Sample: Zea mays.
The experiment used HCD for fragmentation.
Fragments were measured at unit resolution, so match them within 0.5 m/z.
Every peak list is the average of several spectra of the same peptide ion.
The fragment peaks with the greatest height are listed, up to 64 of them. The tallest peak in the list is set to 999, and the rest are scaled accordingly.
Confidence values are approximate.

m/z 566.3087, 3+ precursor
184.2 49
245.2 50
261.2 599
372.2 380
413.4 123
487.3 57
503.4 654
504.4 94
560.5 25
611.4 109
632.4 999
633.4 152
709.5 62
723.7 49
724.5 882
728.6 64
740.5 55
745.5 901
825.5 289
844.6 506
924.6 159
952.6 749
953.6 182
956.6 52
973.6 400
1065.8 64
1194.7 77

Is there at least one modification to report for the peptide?
No.

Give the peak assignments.
  261.2 y2 +NK
  503.4 y4 +LE
  632.4 y5 +E
  745.5 y6 +L
  844.6 y7 +V
  973.6 y8 +E
  487.3 y8(2+)
  611.4 b5
  724.5 b6 +I
  952.6 b8 +EV
  1065.8 b9 +L
  1194.7 b10 +E
  372.2 y3-18
  728.6 y6-17
  956.6 y8-17
  825.5 a7
  924.6 a8
  560.5 p-18(3+)
  504.4 y4 M+1
  633.4 y5 M+1
  953.6 b8 M+1

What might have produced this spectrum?
ERDIPIEVLELENK, probability 99%

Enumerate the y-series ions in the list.
y2, y4, y5, y6, y7 and y8.

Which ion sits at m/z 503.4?
The peak at m/z 503.4 belongs to y4, i.e. the last 4 residues (LENK), charge 1+.

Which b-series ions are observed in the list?
b5, b6, b8, b9 and b10.